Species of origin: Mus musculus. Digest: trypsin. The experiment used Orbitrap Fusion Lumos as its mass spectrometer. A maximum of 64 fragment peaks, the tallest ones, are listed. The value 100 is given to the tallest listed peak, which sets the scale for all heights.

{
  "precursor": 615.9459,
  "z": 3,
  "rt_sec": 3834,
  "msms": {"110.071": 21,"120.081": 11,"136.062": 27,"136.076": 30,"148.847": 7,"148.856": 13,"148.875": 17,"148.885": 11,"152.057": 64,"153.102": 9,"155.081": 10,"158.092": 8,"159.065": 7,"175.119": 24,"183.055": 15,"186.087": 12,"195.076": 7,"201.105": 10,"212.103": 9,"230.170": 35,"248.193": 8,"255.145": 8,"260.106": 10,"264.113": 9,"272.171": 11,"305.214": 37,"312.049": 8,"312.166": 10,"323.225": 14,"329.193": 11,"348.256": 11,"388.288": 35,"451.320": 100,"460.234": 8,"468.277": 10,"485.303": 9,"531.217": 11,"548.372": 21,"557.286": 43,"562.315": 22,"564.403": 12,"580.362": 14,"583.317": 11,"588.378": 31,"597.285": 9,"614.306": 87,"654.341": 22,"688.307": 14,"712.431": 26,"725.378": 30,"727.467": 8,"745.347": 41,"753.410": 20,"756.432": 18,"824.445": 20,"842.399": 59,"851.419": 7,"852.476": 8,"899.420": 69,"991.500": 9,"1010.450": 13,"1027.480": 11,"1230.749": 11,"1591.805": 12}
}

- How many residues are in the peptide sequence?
  It contains 19 residues.

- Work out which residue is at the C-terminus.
  R = arginine.

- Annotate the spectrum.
  175.119 is y1+ +R; 272.171 is y2+ +P; 329.193 is y3+ +G; 460.234 is y4+ +M; 557.286 is y5+ +P; 614.306 is y6+ +G; 745.347 is y7+ +M; 842.399 is y8+ +P; 899.420 is y9+ +G; 1027.480 is y10+ +Q; 186.087 is b3+ +AGG; 688.307 is b8+; 255.145 is y2-NH3+; 312.166 is y3-NH3+; 597.285 is y6-NH3+; 1010.450 is y10-NH3+; 158.092 is a3+

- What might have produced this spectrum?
  AGGAQM[Oxidation]GVMQGPMGPMGPR (prob. 0.95)

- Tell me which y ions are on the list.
  y1, y2, y3, y4, y5, y6, y7, y8, y9 and y10.